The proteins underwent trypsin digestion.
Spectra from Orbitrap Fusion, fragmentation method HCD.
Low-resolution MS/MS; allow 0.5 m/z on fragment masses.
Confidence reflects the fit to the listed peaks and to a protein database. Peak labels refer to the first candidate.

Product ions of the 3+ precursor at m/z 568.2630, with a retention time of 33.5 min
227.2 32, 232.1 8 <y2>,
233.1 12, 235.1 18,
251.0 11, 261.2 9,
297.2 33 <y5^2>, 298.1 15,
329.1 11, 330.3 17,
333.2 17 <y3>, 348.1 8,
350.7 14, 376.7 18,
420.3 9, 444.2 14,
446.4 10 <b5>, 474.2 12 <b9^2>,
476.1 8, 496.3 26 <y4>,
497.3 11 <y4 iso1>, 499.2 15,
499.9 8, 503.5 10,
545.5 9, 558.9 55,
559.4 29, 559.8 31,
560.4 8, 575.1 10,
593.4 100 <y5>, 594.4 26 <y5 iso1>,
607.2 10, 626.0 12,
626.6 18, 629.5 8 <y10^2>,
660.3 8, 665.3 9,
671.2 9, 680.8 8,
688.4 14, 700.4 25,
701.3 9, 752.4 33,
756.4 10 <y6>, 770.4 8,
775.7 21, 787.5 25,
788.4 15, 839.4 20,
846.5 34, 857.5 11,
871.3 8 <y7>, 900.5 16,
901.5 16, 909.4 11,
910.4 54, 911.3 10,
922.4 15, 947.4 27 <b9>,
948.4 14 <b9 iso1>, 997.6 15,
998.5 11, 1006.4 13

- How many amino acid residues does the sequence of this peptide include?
  15 residues.

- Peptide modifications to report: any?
  Yes, it carries oxidation on M5.

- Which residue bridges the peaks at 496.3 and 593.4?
  The separation is 97.1, consistent with proline (P) at residue mass 97.1.

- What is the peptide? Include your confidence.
  1) AGGLM[Oxidation]KEEDYPYTGR (0.99)

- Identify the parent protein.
  Probable cysteine protease RD19C (RD19C, Q9SUL1), residues 226 to 240 (other genes whose proteins hold it: 2).

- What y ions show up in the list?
  y2, y3, y4, y5, y6, y7 and y10.

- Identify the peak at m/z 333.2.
  The peak at m/z 333.2 is assigned to y3, which represents the last 3 residues (TGR), charge 1+.